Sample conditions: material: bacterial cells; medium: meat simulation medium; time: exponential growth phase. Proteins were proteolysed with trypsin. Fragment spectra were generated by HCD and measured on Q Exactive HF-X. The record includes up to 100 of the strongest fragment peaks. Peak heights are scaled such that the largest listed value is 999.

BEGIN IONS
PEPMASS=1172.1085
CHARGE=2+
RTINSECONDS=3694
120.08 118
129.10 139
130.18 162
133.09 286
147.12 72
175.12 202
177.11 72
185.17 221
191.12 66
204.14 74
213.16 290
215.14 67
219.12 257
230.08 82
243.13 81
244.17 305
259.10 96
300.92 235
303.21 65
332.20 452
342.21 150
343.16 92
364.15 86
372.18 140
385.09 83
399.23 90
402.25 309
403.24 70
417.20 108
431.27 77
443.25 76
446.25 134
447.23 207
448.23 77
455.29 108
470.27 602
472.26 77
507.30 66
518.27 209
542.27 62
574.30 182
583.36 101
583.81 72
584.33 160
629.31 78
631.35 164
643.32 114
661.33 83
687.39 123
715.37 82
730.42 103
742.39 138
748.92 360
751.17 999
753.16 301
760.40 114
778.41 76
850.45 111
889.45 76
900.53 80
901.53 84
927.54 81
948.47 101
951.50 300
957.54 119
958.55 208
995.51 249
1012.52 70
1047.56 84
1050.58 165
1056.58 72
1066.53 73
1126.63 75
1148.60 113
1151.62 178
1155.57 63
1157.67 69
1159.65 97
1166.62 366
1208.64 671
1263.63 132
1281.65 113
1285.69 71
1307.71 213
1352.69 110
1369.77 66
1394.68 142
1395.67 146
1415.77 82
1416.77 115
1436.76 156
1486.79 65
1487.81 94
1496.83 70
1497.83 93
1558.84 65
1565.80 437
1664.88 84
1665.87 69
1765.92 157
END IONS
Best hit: FDTTLTVEEVGTVTYLGDGVAR
Confidence: 0.50
Other possibilities: FDTTLTVEEVGTVTYIGDGVAR 0.50
Leucine and isoleucine cannot be told apart here.
Precursor neutral mass: 2342.202 Da
Peak identities for the first candidate: {"F immonium": 120.08, "y(1)": 175.12, "GDG internal": 230.08, "LGDG internal": 343.16, "b(3)": 364.15, "y(4)": 402.25, "LTVE internal": 443.25, "y(6)": 574.30, "b(6)-H2O": 661.33, "y(7)": 687.39, "b(7)-H2O": 760.40, "b(7)": 778.41, "y(8)": 850.45, "b(8)-H2O": 889.45, "y(9)": 951.50, "y(10)": 1050.58, "y(11)": 1151.62, "y(12)": 1208.64, "y(13)": 1307.71, "y(14)": 1436.76, "y(15)": 1565.80, "y(16)": 1664.88, "y(17)": 1765.92}